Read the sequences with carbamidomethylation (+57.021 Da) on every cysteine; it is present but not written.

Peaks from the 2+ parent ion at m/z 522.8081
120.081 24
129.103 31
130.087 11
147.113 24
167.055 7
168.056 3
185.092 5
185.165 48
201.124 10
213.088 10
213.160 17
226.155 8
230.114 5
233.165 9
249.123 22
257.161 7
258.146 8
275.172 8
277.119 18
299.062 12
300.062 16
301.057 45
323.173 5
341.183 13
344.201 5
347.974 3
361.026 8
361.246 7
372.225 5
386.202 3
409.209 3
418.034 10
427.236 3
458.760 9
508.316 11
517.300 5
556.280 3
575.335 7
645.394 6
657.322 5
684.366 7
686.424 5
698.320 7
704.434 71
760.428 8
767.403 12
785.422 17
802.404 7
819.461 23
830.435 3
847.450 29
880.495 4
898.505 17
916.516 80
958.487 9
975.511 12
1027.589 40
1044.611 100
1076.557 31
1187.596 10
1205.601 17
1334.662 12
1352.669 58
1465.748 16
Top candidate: KPDPVFTLK
Probability: 99%
Molecular formula: C50H81N11O13 | Theoretical neutral mass: 1043.6015 Da | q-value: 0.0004 | Measured neutral mass: 1043.602 Da | Residues the ladder does not order: P4-V5
Ion assignments: {"precursor": 1044.611, "y8": 916.516, "y6": 704.434, "y1-H2O": 129.103, "y1": 147.113, "immonium F": 120.081, "y7": 819.461, "b7": 785.422, "b8": 898.505, "b3": 341.183, "b7-H2O": 767.403, "y1-NH3": 130.087, "y4": 508.316, "y8²⁺": 458.760, "b2": 226.155, "y3": 361.246, "b6": 684.366, "b3-H2O": 323.173, "PDPVFT internal": 657.322, "y6-H2O": 686.424, "b8-H2O": 880.495, "PDPV internal": 409.209, "PDPVF internal": 556.280}

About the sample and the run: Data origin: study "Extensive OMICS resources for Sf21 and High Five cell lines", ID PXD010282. The study's record names Spodoptera frugiperda and Trichoplusia ni. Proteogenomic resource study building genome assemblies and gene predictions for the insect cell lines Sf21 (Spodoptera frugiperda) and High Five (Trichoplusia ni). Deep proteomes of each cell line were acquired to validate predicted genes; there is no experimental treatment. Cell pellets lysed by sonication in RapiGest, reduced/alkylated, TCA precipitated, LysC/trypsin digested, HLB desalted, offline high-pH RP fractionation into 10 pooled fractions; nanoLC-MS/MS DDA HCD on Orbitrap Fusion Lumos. Conditions of this sample: strain: High Five; material: cells; extract: tryptic peptides, high pH reversed-phase prefractionated; method: MaxQuant Andromeda peak list, HCD FTMS. Digestion of the proteins employed trypsin. Processing: isotope clusters collapsed and converted to charge 1; other peaks left as measured.